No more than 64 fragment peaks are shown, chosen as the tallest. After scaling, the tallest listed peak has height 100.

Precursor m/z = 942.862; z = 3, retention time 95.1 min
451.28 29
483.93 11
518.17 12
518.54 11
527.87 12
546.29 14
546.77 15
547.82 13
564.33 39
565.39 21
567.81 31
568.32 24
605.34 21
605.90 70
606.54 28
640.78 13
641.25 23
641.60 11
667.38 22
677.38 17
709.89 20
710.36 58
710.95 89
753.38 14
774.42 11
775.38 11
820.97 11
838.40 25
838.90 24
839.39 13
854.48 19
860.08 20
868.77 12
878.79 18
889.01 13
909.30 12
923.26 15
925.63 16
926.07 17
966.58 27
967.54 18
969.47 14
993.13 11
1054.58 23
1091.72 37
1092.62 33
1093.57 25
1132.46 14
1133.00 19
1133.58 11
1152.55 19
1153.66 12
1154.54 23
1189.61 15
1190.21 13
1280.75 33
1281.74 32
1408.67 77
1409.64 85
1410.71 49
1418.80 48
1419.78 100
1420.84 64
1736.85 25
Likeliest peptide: [+304.2071]-AQYWLSVGAQPTEPVM[+15.9949]AILK[+304.2071]
Estimated confidence: fairly high, 90%
Lower-ranked matches: none
Mods: a TMTpro tag on the N-terminus, oxidation on M16 and a TMTpro tag on K20 | Intensity explained: 33% | Bond coverage: 10 of 19 | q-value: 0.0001 | Protein match: Small ribosomal subunit protein bS16 (rpsP, A0A291QH74) | Residues: 56-75 | Organism: Streptomyces formicae | Stretches of unproven order: A1-Y3, W4-L5, S6-V7, G8-A9, T12-E13, P14-A17
Fragment assignments: 1408.67 = b10; 710.36 = y10^2+; 1418.80 = y10; 564.33 = y2; 1091.72 = y7; 1280.75 = b9; 1281.74 = b9 isotope; 451.28 = y1; 966.58 = b5 or b15^2+; 838.40 = y13^2+; 667.38 = b3; 1152.55 = b7; 677.38 = y3; 753.38 = b11^2+; 546.29 = y2-H2O or y7^2+; 1132.46 = b18^2+; 1153.66 = b7 isotope; 868.77 = b13^2+; 483.93 = b5^2+; 774.42 = y11^2+

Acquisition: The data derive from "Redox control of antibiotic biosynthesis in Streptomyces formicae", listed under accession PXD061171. Sampled organism(s): Streptomyces formicae. Sample conditions: material: whole-cell biomass; medium: SFM agar; time: 5 days growth. Digested with trypsin. Fragmentation was carried out by CID, with Orbitrap Eclipse as the instrument. Fragment masses are of low resolution, good to about 0.5 m/z.